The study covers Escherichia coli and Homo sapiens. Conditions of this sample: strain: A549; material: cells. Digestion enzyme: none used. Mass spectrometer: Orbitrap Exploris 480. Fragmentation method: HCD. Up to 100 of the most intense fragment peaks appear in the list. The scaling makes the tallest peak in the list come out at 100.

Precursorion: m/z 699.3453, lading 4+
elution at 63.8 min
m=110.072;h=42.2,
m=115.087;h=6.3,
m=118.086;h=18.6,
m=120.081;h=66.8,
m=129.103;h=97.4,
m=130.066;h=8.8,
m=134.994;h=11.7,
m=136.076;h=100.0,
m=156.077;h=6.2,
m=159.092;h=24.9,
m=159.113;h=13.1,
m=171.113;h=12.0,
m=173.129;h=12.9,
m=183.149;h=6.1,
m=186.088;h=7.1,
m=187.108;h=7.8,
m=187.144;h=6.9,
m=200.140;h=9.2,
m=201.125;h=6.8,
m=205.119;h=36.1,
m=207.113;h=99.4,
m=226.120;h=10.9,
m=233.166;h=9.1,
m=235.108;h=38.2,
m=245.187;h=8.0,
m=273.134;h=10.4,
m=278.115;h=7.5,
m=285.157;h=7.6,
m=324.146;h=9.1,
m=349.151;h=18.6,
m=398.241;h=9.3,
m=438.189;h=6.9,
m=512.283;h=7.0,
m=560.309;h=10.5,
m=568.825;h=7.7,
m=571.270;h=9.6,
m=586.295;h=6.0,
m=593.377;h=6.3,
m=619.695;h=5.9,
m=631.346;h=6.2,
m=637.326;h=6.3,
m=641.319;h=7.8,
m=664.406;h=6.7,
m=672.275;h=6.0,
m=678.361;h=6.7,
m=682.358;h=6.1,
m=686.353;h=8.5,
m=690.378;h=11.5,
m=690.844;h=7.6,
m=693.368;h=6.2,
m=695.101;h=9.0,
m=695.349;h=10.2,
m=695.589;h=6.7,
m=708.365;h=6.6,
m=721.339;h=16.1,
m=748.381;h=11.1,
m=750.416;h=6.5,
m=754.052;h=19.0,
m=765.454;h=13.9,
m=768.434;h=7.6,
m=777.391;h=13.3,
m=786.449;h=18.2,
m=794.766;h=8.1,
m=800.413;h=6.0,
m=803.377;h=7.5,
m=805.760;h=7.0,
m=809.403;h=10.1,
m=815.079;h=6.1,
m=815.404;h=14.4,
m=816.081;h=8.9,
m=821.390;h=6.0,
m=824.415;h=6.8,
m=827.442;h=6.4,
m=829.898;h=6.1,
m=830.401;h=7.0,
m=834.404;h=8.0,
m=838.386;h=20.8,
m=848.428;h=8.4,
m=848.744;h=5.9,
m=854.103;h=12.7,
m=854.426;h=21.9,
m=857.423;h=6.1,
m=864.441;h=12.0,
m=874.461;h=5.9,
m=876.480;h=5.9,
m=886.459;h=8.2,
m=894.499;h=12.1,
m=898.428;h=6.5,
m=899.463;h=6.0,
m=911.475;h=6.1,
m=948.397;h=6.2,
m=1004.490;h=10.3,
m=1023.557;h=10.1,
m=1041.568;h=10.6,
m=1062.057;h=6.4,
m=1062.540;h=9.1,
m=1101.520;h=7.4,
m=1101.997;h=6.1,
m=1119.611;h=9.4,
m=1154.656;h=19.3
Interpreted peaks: 110.07 -> imm. H, 118.09 -> y1, 120.08 -> imm. F, 136.08 -> imm. Y, 159.09 -> imm. W, 187.11 -> y2-H2O, 200.14 -> internal AK, 205.12 -> y2, 207.11 -> a2, 226.12 -> internal PQ, 235.11 -> b2, 278.12 -> internal YN, 324.15 -> internal WH, 349.15 -> b3, 438.19 -> internal NWH, 560.31 -> y10^2, 593.38 -> y5, 664.41 -> y6, 695.10 -> p-NH3^4, 695.35 -> p-NH3^4 13C, 708.37 -> y18^3, 754.05 -> y19^3, 765.45 -> y7, 815.08 -> b20^3, 816.08 -> y20^3, 838.39 -> b13^2, 854.10 -> y21^3, 874.46 -> y15^2, 876.48 -> y8-H2O, 894.50 -> y8, 948.40 -> b7, 1062.06 -> y18^2, 1101.52 -> b18^2, 1119.61 -> y10
What it could be:
* AYNWHFEVNDRKDPQETAKLFSV [firm]
Chemical formula: C127H184N34O38
Calculated mass: 2793.3511 Da
Share of listed intensity explained: 50%
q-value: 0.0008
Protein match: Major vault protein (MVP, Q14764)
Precursor neutral mass: 2793.352 Da